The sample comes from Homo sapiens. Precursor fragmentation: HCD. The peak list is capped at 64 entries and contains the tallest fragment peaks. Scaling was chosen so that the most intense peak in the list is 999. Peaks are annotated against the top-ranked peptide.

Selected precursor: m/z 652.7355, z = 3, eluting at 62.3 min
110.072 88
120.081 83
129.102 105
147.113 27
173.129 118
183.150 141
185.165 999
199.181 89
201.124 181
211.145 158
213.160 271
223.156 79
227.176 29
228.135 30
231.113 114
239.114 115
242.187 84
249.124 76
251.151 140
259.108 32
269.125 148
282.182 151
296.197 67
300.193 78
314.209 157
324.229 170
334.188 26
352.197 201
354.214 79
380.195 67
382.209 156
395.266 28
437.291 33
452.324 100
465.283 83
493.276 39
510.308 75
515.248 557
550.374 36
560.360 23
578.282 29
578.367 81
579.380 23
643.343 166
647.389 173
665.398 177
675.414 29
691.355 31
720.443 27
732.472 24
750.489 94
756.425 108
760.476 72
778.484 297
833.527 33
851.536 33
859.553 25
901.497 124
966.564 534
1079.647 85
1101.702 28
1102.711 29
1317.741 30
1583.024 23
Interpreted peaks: y5 = 515.248, y6 = 643.343, y7 = 756.425, y9 = 966.564, y10 = 1079.647, b2 = 213.160, b3 = 300.193, b3-H2O = 282.182, b4-H2O = 395.266, a2 = 185.165, internal IS-CO = 173.129, internal LP-CO = 183.150, internal LL-CO = 199.181, internal IS = 201.124, internal LP = 211.145, internal HL-CO = 223.156, internal LL = 227.176, internal NL = 228.135, internal TH = 239.114, internal LK = 242.187, internal HL = 251.151, internal PGN = 269.125, internal ISL-H2O = 296.197, internal ISL = 314.209, internal LPL = 324.229, internal LTH-H2O = 334.188, internal LTH = 352.197, internal PGNL = 382.209, internal PLLK = 452.324, internal LLTH = 465.283, imm(H) = 110.072
ID: VISLLLTHLPLLKPGNLD (confidence 90%)
Modified residues: none; Explained intensity: 71%; Cleavages seen: 7 of 17; Source protein: Protein Smaug homolog 1 (SAMD4A, Q9UPU9)